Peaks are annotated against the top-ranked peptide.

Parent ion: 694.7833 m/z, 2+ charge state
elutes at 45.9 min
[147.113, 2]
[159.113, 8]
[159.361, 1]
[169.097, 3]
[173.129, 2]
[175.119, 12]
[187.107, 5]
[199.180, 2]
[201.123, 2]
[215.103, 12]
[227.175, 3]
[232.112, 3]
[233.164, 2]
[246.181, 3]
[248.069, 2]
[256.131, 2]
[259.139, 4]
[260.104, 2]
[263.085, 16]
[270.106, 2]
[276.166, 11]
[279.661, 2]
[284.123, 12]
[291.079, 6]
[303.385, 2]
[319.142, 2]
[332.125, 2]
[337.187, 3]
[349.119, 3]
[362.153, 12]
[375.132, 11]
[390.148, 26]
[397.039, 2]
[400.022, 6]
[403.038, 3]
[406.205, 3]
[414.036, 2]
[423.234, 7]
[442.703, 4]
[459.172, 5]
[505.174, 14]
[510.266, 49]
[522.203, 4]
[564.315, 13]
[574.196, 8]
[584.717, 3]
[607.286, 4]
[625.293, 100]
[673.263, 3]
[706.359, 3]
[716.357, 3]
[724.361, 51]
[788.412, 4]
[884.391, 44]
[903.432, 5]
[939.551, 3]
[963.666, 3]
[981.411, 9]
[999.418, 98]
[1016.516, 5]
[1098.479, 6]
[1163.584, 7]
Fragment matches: y1 +R (175.12) | y2 +T (276.17) | y3 +F (423.23) | y4 +S (510.27) | y5 +D (625.29) | y6 +V (724.36) | y7 +C[Carbamidomethyl] (884.39) | y7^2 (442.70) | y8 +D (999.42) | y9 +V (1098.48) | b2 +C[Pyro-carbamidomethyl]F (291.08) | b3 +V (390.15) | b4 +D (505.17) | y2-17 (259.14) | y3-17 (406.21) | y5-18 (607.29) | y8-18 (981.41) | a2 (263.09) | a3 (362.15) | VD-28 internal (187.11) | VD internal (215.10) | C[Carbamidomethyl]V-28 internal (232.11) | C[Carbamidomethyl]V internal (260.10) | VDC[Carbamidomethyl] internal (375.13) | FVDC[Carbamidomethyl] internal (522.20)
Candidates, best first:
#1 C[Pyro-carbamidomethyl]FVDC[Carbamidomethyl]VDSFTR | 75%
#2 none of these | 25%

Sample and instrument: Derived from Arabidopsis thaliana. The peptides come from proteins digested with trypsin.